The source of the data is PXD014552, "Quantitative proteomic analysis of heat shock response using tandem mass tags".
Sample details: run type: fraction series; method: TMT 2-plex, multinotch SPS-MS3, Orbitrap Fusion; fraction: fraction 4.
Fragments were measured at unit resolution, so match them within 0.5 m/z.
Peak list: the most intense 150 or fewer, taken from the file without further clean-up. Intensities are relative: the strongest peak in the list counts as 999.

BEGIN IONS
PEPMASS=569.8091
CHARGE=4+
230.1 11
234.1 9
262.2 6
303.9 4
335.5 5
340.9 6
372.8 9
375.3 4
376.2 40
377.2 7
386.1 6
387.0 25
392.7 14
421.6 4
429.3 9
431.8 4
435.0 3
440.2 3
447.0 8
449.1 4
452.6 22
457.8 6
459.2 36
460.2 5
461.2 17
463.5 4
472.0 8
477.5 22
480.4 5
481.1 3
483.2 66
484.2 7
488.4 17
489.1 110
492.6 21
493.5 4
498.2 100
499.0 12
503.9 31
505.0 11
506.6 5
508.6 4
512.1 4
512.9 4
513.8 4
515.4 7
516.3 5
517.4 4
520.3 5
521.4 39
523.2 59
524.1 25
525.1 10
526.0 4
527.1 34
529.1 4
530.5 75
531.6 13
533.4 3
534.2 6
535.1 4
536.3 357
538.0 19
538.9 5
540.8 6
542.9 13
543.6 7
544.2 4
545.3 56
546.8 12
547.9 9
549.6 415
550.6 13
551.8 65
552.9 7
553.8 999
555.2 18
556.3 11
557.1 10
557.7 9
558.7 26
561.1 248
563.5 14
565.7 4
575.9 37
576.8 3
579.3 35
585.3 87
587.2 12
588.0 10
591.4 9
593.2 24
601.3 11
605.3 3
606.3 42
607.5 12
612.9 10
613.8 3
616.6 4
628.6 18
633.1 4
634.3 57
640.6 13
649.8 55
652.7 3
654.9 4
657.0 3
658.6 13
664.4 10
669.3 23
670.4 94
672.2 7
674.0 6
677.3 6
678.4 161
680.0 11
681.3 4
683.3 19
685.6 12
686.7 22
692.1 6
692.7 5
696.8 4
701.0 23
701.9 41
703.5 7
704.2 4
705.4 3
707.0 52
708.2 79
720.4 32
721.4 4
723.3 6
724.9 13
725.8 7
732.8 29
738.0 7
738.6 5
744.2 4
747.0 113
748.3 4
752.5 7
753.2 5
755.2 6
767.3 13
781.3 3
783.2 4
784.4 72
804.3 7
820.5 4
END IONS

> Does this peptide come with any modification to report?
Yes. Modification(s): a TMT 6/10/11-plex tag on the N-terminus, a TMT 6/10/11-plex tag on K2, oxidation on M13 and a TMT 6/10/11-plex tag on K14.

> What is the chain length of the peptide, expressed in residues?
Length: 14 residues.

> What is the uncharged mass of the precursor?
First m/z − 1.00728, then × 4: 2275.207 Da.

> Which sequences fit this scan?
(+229.16)-GK(+229.16)QPSNNNGHNFM(+15.99)K(+229.16) (99%)

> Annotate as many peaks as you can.
376.2 y1, 377.2 y1 isotope, 498.2 b10^3+, 523.2 y2, 524.1 y2 isotope, 536.3 b11^3+ or b6^2+, 585.3 b12^3+, 649.8 b8^2+, 670.4 y3, 678.4 b9^2+, 747.0 b10^2+, 784.4 y4

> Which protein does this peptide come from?
Pre-rRNA-processing protein IPI3 (IPI3, P53877), residues 418 to 431.

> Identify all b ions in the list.
b8, b9, b10 and b12.

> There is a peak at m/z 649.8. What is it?
m/z 649.8 corresponds to b8^2+, i.e. the first 8 residues (GKQPSNNN), charge 2+.